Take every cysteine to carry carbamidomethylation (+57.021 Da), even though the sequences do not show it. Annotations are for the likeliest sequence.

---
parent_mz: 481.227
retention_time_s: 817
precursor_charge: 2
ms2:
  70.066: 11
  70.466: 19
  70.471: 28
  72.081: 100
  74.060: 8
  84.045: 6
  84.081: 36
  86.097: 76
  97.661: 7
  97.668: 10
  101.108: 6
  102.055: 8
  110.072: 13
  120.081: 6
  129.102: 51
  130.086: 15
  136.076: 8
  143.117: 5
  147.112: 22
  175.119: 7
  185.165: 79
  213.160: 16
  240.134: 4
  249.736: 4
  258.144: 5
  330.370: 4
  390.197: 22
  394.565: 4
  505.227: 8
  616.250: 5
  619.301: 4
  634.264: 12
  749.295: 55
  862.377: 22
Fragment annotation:
* 147.112 = y1
* 390.197 = y4
* 505.227 = y5
* 634.264 = y6
* 749.295 = y7
* 862.377 = y8
* 213.160 = b2
* 129.102 = y1-H2O
* 130.086 = y1-NH3
* 258.144 = y2-H2O
* 616.250 = y6-H2O
* 185.165 = a2
* 72.081 = imm V
* 84.045 = imm E-H2O
* 84.081 = imm K-NH3
* 86.097 = imm L/I
* 101.108 = imm K
* 102.055 = imm E
First choice: VLDEN[Deamidated]GGEK, 0.99
Modifications: deamidation on N5
Monoisotopic mass: 960.4400 Da

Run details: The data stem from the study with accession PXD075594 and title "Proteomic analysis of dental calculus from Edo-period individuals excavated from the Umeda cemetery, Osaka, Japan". Palaeoproteomic analysis of dental calculus from premodern commoners buried in an urban cemetery, used to identify dietary proteins and assess the accessibility of food items. Calculus from each individual was extracted separately, and EDTA and pellet fractions were analysed by LC-MS/MS alongside bone collagen stable isotope analysis. Experimental condition: organism: Homo sapiens; material: dental calculus (archaeological). Enzyme used for proteolysis: trypsin. Instrument used: Q Exactive Plus. Fragmentation used: HCD.